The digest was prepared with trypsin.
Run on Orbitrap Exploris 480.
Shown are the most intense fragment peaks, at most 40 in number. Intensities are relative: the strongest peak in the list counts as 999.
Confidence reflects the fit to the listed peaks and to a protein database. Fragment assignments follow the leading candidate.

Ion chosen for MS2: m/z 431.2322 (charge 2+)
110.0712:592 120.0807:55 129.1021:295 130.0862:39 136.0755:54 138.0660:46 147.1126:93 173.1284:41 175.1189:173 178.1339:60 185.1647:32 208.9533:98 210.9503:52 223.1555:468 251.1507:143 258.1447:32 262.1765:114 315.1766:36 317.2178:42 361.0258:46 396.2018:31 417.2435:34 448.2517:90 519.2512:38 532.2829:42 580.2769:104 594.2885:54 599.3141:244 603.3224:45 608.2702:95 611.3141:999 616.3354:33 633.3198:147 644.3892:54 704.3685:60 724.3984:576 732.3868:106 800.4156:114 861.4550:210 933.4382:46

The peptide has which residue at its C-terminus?
Residue: arginine (R).

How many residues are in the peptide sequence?
Residues: 7.

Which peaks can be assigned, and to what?
mz,ion
175.1189,y(1)+ +R
448.2517,y(4)+ +SSV
611.3141,y(5)+ +Y
724.3984,y(6)+ +I
251.1507,b(2)+ +HI
594.2885,y(5)-NH3+
396.2018,b(3)-H2O+
223.1555,a(2)+
861.4550,parent+
110.0712,imm. H
136.0755,imm. Y

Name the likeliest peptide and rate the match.
HIYSSVR
Confidence in the match: 99%

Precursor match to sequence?
-0.7 ppm, based on a calculated m/z of 431.2325.